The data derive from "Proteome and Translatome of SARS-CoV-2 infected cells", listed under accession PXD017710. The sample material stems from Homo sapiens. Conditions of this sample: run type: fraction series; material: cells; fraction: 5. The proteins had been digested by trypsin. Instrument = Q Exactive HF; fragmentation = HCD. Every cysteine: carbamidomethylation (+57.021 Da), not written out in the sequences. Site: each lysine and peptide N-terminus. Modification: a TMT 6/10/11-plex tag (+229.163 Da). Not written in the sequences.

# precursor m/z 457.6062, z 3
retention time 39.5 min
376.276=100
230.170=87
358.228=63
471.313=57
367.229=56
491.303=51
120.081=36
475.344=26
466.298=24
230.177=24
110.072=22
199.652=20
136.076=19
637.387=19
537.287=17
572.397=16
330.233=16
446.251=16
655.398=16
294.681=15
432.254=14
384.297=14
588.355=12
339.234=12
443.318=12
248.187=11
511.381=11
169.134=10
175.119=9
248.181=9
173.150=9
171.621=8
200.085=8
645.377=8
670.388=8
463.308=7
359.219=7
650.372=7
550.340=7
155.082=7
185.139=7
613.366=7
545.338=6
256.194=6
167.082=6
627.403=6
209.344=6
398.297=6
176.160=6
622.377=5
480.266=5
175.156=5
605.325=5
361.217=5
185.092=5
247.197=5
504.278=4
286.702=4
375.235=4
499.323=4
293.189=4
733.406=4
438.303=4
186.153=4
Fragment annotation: {"y1 +K": 376.276, "y2 +D": 491.303, "y3 +P": 588.355, "y3++": 294.681, "y4 +G": 645.377, "b1 +Q": 358.228, "b2 +L": 471.313, "b4 +PS": 655.398, "b4-H2O": 637.387, "a1": 330.233, "a2": 443.318, "a4": 627.403, "whole tag": 230.170}
Match: QLPSAGPDK, 99%
Modifications: only the fixed ones
Elemental formula: C55[13C]8H105N13[15N]2O18
Cleavages seen: 7 of 8
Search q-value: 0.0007
Neutral mass: 1369.797 Da
Order taken from the database: P3-S4